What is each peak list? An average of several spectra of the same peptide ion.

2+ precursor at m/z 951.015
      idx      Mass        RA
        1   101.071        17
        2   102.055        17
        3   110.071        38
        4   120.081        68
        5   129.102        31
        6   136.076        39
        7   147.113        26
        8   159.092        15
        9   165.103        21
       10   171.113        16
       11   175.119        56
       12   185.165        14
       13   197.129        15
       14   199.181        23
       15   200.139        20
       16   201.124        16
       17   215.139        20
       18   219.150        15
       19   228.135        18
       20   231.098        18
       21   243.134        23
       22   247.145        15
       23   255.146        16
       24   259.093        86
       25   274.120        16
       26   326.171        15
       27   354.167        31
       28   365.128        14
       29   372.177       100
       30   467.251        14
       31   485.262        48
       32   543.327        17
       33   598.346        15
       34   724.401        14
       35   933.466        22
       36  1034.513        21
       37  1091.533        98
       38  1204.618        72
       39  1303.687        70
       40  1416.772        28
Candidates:
* EELLIVLGTSSSESALPR 0.99
Molecular formula: C82H141N21O30
Matched intensity: 62%
Bond coverage: 10 of 17
Protein's organism: Escherichia coli
Residues whose order the peaks leave open: S10-E13, S14-P17
Fragment matches: 175.119: y1; 543.327: y5; 933.466: y9; 1034.513: y10; 1091.533: y11; 1204.618: y12; 1303.687: y13; 1416.772: y14; 259.093: b2; 372.177: b3; 485.262: b4; 598.346: b5; 255.146: y2-NH3; 354.167: b3-H2O; 102.055: a1; 231.098: a2; 171.113: internal LG; 215.139: internal EL-CO; 243.134: internal EL

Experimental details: Sample origin: Escherichia coli. Precursor fragmentation: HCD.